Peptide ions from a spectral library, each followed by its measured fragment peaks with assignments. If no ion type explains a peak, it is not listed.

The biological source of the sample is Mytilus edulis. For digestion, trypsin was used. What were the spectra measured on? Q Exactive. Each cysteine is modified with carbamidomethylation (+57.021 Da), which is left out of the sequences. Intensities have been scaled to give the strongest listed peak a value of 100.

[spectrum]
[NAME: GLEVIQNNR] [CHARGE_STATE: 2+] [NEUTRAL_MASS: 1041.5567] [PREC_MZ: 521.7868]
# Product m/z	RelativeIntensity (%)	Ion
84.045	19	immonium E-H2O
86.096	100	immonium L/I
87.055	6	immonium N
101.071	13	immonium Q
102.055	24	immonium E
143.117	62	a2
171.112	43	b2
175.118	23	y1
300.154	23	b3
403.202	12	y3
514.231	8	y4-NH3
531.262	33	y4
644.345	43	y5
743.412	28	y6
872.456	22	y7
Assignment confidence: near certain

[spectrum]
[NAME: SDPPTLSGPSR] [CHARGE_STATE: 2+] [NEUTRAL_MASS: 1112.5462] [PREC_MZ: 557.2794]
# Product m/z	RelativeIntensity (%)	Ion
86.096	48	immonium L/I
88.039	11	immonium D
171.112	3	PT-CO internal
173.128	13	LS-CO internal
175.070	3	a2
175.118	14	y1
183.112	2	LS-H2O internal
187.143	18	TL-CO internal
199.107	7	PT internal
201.123	3	LS internal
203.065	5	b2
213.086	3	DP internal
215.138	2	TL internal
278.149	3	PPT-H2O internal
296.159	2	PPT internal
407.722	30	y8^2+
416.222	11	y4
447.244	8	y9-H2O^2+
456.249	100	y9^2+
503.254	19	y5
616.338	17	y6
717.388	26	y7
814.439	58	y8
911.495	11	y9
Assignment confidence: near certain

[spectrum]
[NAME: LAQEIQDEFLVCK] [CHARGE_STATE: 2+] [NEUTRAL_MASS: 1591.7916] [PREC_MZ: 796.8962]
# Product m/z	RelativeIntensity (%)	Ion
120.081	100	immonium F
129.102	78	y1-H2O
130.086	33	y1-NH3
147.112	67	y1
185.128	21	b2
307.142	93	y2
313.182	15	b3
357.175	22	IQD internal
406.212	55	y3
442.233	18	b4
505.228	21	DEFL internal
519.294	15	y4
666.349	17	b6-NH3
892.413	22	y7-H2O
910.431	30	y7
1038.494	25	y8
Assignment confidence: very likely